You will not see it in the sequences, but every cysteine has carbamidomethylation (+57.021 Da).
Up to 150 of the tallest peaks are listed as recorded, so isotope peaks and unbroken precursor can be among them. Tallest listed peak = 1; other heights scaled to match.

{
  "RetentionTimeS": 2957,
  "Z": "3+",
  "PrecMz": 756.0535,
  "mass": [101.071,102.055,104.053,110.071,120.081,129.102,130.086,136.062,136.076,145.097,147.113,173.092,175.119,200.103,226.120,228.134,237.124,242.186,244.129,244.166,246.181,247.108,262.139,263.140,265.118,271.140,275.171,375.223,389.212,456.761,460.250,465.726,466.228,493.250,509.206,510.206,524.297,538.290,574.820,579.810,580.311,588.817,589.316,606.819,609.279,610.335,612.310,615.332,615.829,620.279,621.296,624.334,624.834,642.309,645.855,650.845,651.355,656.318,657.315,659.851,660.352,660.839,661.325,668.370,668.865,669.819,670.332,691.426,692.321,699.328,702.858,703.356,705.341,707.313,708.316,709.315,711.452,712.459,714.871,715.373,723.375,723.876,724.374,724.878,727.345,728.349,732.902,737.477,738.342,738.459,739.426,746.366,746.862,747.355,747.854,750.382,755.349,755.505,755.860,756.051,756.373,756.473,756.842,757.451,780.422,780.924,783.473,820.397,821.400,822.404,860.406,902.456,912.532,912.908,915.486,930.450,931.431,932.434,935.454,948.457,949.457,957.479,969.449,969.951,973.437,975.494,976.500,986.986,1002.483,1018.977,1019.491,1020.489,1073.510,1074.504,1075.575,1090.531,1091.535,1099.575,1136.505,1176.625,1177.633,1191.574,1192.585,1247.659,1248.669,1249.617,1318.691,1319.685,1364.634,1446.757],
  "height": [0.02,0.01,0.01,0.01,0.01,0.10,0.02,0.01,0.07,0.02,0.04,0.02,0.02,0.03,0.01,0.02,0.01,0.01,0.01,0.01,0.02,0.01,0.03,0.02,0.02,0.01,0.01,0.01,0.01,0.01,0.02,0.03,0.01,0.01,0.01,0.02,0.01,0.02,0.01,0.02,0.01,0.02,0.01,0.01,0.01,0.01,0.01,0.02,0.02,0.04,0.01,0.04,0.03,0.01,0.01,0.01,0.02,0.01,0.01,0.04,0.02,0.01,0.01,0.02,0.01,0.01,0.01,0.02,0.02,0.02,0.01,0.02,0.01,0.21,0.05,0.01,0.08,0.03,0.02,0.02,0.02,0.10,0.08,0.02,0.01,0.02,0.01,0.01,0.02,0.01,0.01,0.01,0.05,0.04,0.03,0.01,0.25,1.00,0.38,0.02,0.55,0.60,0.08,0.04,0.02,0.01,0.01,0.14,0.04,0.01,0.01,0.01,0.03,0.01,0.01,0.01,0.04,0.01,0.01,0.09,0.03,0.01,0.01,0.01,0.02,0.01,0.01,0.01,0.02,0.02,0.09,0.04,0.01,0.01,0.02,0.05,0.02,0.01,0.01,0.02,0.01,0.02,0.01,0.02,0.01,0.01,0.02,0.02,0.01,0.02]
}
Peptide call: LKKENGLEYTAAQISCANGAK 0.99
PTMs: only the fixed ones
Monoisotopic mass: 2265.1423 Da
Error: -1.6 ppm
Matched intensity: 35%
Residues the ladder does not order: L1-K2, K3-L7, G19-A20
Annotation:
Imm-Q 101.071
Imm-E 102.055
y1-H2O 129.102
y1-NH3 130.086
Imm-Y 136.076
TA-CO internal 145.097
y1 147.113
TA internal 173.092
AQ internal 200.103
TAA-H2O internal 226.120
YT-CO internal 237.124
b2 242.186
TAA internal 244.129
YT-H2O internal 247.108
YT internal 265.118
AAQ internal 271.140
y3 275.171
y4 389.212
b8(2+) 456.761
y5 460.250
y9-H2O(2+) 465.726
y9-H2O(2+) iso1 466.228
b9(2+) 538.290
b10-H2O(2+) 579.810
b10-H2O(2+) iso1 580.311
b10(2+) 588.817
b10(2+) iso1 589.316
b11-H2O(2+) 615.332
b11-H2O(2+) iso1 615.829
y6 620.279
b11(2+) 624.334
b11(2+) iso1 624.834
b12-H2O(2+) 650.845
b12(2+) 659.851
b12(2+) iso1 660.352
y7 707.313
y7 iso1 708.316
y7 iso2 709.315
b13-H2O(2+) 714.871
b13-NH3(2+) 715.373
b13(2+) 723.876
b13(2+) iso1 724.374
b13(2+) iso2 724.878
precursor-NH3(3+) 750.382
precursor(3+) 756.051
b14(2+) 780.422
b14(2+) iso1 780.924
b7 783.473
y8 820.397
y8 iso1 821.400
y8 iso2 822.404
y9-H2O 930.450
y9-NH3 931.431
y9-NH3 iso1 932.434
y9 948.457
y9 iso1 949.457
y10 1019.491
y10 iso1 1020.489
y11-NH3 1073.510
y11-NH3 iso1 1074.504
b9 1075.575
y11 1090.531
y11 iso1 1091.535
b10 1176.625
b10 iso1 1177.633
y12 1191.574
y12 iso1 1192.585
b11 1247.659
b11 iso1 1248.669
b12 1318.691
b12 iso1 1319.685
b13 1446.757

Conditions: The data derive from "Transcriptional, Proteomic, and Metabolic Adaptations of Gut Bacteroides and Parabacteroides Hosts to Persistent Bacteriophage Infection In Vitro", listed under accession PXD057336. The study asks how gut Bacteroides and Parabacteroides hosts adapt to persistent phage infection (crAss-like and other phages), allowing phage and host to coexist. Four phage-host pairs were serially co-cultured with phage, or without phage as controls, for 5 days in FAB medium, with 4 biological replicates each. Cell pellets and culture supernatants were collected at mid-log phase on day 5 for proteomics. Proteins were proteolysed with trypsin. The peptide ions were fragmented by HCD; the mass spectrometer was Orbitrap Exploris 480.